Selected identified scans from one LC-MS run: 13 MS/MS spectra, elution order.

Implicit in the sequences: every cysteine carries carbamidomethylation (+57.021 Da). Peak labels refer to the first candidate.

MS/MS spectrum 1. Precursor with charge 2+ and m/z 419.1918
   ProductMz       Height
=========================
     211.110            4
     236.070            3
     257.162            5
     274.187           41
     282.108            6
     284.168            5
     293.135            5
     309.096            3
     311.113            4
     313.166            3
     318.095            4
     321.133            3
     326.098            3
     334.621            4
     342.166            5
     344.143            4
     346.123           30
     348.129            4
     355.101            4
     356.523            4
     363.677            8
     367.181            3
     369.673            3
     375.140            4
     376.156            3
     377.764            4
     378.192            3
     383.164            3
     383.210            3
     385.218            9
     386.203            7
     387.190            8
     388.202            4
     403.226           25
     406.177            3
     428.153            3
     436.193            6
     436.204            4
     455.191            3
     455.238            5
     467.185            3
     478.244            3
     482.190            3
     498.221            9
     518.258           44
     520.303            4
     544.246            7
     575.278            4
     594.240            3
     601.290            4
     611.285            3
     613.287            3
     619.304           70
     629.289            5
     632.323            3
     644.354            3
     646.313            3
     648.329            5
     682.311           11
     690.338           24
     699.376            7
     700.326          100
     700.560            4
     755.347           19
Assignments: y2 = 274.187; y3 = 403.226; y4 = 518.258; y5 = 619.304; y6 = 690.338; y2-NH3 = 257.162; y3-H2O = 385.218; y3-NH3 = 386.203; y5-H2O = 601.290; precursor-CH4SO²⁺ = 387.190; internal-DEV = 344.143; internal-TDE = 346.123
First choice: M(ox)ATDEVR - 0.99
Mods: oxidation on M1 | Calculated mass: 836.3698 Da | Mass error: -0.9 ppm | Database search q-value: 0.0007

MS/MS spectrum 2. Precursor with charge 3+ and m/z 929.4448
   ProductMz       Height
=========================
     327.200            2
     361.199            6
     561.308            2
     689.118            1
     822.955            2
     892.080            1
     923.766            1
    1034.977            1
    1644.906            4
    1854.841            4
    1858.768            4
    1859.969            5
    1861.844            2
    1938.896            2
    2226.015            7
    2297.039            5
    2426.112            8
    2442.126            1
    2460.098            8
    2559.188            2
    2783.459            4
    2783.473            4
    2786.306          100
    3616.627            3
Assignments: y2 = 361.199; y15 = 1938.896; y18 = 2226.015; y19 = 2297.039; y20 = 2460.098; y21 = 2559.188; b3 = 327.200; b5 = 561.308; b21 = 2426.112; y20-H2O = 2442.126; precursor-NH3³⁺ = 923.766; precursor = 2786.306
First choice: LNVYASAEYEKNDEVRDSQVDWR - 0.90
Mods: none | Calculated mass: 2785.2944 Da | Mass error: +6.5 ppm | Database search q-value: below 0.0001

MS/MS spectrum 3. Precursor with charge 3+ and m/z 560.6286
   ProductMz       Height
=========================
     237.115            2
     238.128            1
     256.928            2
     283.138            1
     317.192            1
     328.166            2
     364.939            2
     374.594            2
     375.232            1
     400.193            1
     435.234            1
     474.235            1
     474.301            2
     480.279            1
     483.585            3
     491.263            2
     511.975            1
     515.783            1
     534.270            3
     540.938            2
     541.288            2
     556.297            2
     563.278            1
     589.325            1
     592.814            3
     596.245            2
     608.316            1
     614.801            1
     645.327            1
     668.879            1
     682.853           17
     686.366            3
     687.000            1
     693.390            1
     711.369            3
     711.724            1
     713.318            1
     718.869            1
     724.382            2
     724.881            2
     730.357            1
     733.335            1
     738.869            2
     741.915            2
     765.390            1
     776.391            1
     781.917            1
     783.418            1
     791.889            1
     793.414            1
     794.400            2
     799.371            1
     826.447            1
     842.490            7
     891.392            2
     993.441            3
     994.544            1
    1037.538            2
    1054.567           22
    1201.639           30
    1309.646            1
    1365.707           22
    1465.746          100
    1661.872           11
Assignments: y3 = 375.232; y4 = 474.301; y5 = 589.325; y7 = 842.490; y9 = 1054.567; y10 = 1201.639; y11²⁺ = 682.853; y12 = 1465.746; y9-NH3 = 1037.538; y10-NH3²⁺ = 592.814; y12-H2O²⁺ = 724.382; b5-H2O = 608.316; y12-H2O²⁺+i = 724.881
First choice: TITYFPDRPDVLSR - 0.99
Mods: none | Calculated mass: 1678.8679 Da | Mass error: -2.3 ppm | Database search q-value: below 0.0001

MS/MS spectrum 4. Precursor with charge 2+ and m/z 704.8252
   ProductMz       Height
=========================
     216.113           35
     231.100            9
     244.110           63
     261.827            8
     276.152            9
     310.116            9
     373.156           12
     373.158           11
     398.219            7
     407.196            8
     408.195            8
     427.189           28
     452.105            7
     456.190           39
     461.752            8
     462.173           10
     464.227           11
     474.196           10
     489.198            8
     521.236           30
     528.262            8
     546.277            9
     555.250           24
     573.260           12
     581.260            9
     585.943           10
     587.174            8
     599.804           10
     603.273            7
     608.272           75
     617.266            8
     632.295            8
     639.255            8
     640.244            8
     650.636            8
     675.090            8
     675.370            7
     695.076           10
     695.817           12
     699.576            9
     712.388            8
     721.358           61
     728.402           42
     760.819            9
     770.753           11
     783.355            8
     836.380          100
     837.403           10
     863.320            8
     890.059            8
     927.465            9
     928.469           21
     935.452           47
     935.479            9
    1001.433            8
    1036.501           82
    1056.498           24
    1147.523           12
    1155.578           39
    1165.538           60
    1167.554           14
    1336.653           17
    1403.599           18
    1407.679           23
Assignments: y2 = 276.152; y3 = 407.196; y5 = 521.236; y6 = 608.272; y7 = 721.358; y8 = 836.380; y9 = 935.452; y10 = 1036.501; y11 = 1165.538; b2 = 244.110; b3 = 373.156; b4 = 474.196; b5 = 573.260; y11-H2O = 1147.523; b4-H2O = 456.190; b5-H2O = 555.250; b7-H2O = 783.355; a2 = 216.113; precursor-H2O²⁺ = 695.817; internal-ET = 231.100
First choice: GWETVDLSGGMEK - 0.99
Mods: none | Calculated mass: 1407.6340 Da | Mass error: +1.3 ppm | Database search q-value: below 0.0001

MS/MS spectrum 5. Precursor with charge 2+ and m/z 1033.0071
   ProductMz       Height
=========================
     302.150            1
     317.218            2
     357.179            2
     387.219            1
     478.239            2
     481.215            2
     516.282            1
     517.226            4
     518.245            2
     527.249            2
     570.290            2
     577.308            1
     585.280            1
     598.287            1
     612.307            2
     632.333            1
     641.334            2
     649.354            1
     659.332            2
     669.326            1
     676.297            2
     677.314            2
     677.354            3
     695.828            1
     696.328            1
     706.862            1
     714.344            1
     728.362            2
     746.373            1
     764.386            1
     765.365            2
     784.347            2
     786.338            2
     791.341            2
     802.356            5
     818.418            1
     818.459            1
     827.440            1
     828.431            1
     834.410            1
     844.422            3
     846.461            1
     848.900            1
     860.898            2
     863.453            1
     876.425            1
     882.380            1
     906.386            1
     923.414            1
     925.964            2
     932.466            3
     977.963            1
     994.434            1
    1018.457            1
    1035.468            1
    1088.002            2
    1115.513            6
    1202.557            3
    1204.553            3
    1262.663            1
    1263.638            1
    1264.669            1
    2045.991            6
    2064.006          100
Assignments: y6 = 676.297; y7 = 791.341; y9 = 1018.457; y10 = 1115.513; y11 = 1202.557; b6 = 677.354; b7 = 764.386; b8 = 863.453; b6-H2O = 659.332; b7-H2O = 746.373; b9-H2O = 932.466; a6 = 649.354
First choice: FVTESLSVSPQVDPADM(ox)AR - 0.90
Mods: oxidation on M17 | Calculated mass: 2063.9834 Da | Mass error: +7.9 ppm | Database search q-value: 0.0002

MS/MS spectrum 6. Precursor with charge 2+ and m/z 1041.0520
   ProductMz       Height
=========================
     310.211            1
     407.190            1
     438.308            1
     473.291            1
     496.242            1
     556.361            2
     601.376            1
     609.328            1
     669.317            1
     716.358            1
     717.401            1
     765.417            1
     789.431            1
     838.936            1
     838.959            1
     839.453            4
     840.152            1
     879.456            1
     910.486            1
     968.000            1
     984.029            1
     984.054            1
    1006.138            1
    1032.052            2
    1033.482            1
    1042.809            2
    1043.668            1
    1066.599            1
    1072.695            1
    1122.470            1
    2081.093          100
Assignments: y4 = 496.242; y5 = 609.328; y7 = 765.417; y14²⁺ = 789.431; b3 = 407.190; b7 = 879.456; b16²⁺ = 910.486; b17²⁺ = 968.000; precursor-H2O²⁺ = 1032.052; precursor = 2081.093
First choice: DYKPIVYPKPDGVISFDK - 0.90
Mods: none | Calculated mass: 2080.0881 Da | Mass error: +0.7 ppm | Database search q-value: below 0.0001

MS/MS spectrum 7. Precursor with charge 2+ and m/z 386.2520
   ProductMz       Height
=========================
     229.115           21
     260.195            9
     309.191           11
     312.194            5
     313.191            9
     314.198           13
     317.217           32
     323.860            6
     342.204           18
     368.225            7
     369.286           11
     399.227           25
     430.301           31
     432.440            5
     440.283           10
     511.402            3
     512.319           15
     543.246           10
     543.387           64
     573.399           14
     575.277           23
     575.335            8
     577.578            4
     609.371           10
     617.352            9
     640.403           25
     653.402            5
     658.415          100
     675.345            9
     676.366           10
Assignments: y2 = 260.195; y3 = 317.217; y4 = 430.301; y5 = 543.387; y6 = 658.415; b2 = 229.115; b3 = 342.204; y6-H2O = 640.403
First choice: LDLIGIK - 0.99
Mods: none | Calculated mass: 770.4902 Da | Mass error: -1.0 ppm | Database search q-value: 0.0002

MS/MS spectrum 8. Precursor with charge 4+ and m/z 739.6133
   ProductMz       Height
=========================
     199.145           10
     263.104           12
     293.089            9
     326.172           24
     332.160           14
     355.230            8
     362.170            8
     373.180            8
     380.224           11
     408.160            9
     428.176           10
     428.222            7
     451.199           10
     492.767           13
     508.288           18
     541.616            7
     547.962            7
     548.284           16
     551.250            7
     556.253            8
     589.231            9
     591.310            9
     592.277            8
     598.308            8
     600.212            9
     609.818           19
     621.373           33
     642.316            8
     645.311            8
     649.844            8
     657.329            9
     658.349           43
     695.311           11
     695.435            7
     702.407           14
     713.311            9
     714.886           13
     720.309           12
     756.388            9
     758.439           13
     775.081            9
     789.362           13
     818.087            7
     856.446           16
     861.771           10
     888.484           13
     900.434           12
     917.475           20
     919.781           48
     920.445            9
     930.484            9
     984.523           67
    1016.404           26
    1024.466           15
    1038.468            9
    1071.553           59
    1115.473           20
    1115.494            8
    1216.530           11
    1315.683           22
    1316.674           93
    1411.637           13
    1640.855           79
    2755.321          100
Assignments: y4 = 508.288; y5 = 621.373; y6 = 758.439; y8 = 984.523; y8²⁺ = 492.767; y9 = 1071.553; y10²⁺ = 609.818; y11 = 1315.683; y11²⁺ = 658.349; y12²⁺ = 714.886; y14 = 1640.855; y21³⁺ = 775.081; y22³⁺ = 818.087; y23³⁺ = 861.771; y25 = 2755.321; b7 = 789.362; b11²⁺ = 551.250; b12 = 1216.530; internal-PDL = 326.172; internal-PFS = 332.160; internal-PAGSD = 428.176; internal-PEHLA = 548.284; internal-PDLPFS = 657.329
First choice: SIGDMERPAGSDVPDLPFSPEHLAYVR - 0.99
Mods: none | Calculated mass: 2954.4233 Da | Mass error: +0.3 ppm | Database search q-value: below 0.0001

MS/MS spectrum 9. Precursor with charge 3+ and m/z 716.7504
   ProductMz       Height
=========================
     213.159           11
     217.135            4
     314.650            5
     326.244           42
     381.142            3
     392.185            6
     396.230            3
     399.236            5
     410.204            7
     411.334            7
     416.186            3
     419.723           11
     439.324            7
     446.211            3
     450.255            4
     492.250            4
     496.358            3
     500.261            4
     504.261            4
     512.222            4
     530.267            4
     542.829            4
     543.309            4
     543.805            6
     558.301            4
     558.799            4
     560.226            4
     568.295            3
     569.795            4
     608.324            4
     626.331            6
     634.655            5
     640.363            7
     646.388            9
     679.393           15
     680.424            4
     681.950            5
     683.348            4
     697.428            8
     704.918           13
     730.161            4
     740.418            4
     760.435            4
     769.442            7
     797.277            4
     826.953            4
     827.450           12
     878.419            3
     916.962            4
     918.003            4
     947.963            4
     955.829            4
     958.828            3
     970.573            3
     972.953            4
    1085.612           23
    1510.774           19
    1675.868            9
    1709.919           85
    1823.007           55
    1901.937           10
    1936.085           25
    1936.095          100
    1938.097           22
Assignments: y6 = 697.428; y9 = 1085.612; y9²⁺ = 543.309; y12²⁺ = 704.918; y13²⁺ = 769.442; y14²⁺ = 826.953; y15 = 1709.919; y16 = 1823.007; y17 = 1936.085; b2 = 213.159; b3 = 326.244; b4 = 439.324; b7 = 740.418; y13-H2O²⁺ = 760.435; a4 = 411.334
First choice: IVLIGDEPLLPYQRPPLSK - 0.90
Mods: none | Calculated mass: 2147.2354 Da | Mass error: -2.8 ppm | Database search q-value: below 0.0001

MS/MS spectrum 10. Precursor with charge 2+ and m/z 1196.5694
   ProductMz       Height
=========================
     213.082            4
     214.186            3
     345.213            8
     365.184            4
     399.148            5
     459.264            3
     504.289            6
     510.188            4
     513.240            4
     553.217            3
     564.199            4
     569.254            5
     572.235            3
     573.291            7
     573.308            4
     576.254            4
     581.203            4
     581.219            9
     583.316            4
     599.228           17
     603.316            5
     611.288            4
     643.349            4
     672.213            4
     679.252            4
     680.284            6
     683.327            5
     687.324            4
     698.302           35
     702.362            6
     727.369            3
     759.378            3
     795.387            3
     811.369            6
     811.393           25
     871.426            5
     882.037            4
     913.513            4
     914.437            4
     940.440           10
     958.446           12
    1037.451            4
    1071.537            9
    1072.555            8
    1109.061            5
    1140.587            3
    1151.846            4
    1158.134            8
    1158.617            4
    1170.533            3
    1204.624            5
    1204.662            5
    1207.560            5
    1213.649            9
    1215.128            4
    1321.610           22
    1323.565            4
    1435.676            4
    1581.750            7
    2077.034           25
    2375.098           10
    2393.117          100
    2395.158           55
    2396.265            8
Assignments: y3 = 345.213; y4 = 459.264; y5 = 573.291; y10 = 1207.560; y11 = 1321.610; y13 = 1581.750; y18 = 2077.034; b6 = 599.228; b7 = 698.302; b8 = 811.393; b9 = 958.446; b10 = 1071.537; b5-H2O = 510.188; b6-H2O = 581.219; b7-H2O = 680.284; b9-H2O = 940.440; internal-ADPD = 399.148; internal-PDAVLF = 643.349
First choice: EADPDAVLFINDYNLENNPTK - 0.99
Mods: none | Calculated mass: 2391.1230 Da | Mass error: +0.5 ppm | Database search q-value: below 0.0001

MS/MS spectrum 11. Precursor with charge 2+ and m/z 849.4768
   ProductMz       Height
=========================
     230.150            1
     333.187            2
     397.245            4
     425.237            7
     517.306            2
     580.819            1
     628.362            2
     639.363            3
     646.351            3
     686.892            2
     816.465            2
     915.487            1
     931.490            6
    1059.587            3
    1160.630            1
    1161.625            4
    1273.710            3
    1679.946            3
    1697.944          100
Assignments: y3 = 333.187; y5 = 517.306; y6 = 646.351; y8 = 816.465; y9 = 931.490; y10 = 1059.587; y11 = 1160.630; y11²⁺ = 580.819; y12 = 1273.710; y13²⁺ = 686.892; b4 = 425.237; b6 = 639.363; y12-H2O²⁺ = 628.362; a4 = 397.245; precursor = 1697.944
First choice: (pyro)-QTLVLTKDAVEAISAR - 0.99
Mods: cyclisation to pyroglutamate on the N-terminus | Calculated mass: 1696.9359 Da | Mass error: +1.8 ppm | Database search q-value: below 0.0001

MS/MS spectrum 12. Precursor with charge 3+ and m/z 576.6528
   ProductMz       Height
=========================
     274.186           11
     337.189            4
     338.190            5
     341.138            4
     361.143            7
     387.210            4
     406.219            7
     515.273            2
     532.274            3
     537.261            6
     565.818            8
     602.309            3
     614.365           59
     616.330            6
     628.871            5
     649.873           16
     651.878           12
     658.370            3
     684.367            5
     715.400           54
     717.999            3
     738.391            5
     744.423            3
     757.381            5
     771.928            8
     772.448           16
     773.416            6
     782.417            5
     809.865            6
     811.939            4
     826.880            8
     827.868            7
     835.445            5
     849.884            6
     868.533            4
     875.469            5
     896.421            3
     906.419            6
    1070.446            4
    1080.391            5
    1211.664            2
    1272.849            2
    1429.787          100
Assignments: y2 = 274.186; y6 = 744.423; y10²⁺ = 614.365; y11²⁺ = 649.873; y12 = 1429.787; y12²⁺ = 715.400; y13²⁺ = 771.928
First choice: ANIMAVVREELVEVR - 0.90
Mods: none | Calculated mass: 1726.9400 Da | Mass error: -2.0 ppm | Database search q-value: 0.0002

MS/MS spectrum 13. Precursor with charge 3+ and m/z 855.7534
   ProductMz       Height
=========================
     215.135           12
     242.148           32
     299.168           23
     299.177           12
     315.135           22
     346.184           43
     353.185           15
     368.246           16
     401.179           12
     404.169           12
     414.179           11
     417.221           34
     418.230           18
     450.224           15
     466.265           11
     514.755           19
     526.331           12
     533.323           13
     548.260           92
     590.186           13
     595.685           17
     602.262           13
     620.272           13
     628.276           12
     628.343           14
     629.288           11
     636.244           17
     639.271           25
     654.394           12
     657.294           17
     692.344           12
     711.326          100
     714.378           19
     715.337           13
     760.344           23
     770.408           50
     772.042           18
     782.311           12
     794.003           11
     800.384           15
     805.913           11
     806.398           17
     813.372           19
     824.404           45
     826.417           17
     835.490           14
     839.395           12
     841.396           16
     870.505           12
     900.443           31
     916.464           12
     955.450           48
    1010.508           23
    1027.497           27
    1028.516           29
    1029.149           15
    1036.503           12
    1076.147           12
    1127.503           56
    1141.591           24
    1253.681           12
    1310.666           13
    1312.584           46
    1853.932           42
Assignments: y4 = 346.184; y5 = 417.221; y6 = 548.260; y7 = 711.326; y8 = 824.404; y9 = 955.450; y11 = 1127.503; y12²⁺ = 628.276; y13 = 1312.584; b2 = 215.135; b8 = 770.408; b10 = 1027.497; b12 = 1253.681; internal-QL = 242.148
First choice: TILGEQGAEQLLGQGDMLYMAGGGR - 0.99
Mods: none | Calculated mass: 2564.2363 Da | Mass error: +0.8 ppm | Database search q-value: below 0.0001

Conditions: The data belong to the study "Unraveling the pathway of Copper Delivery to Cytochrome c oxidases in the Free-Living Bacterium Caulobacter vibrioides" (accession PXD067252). The sample was obtained from Caulobacter vibrioides NA1000. Peptides were generated by digestion with trypsin. These spectra were measured on timsTOF Pro.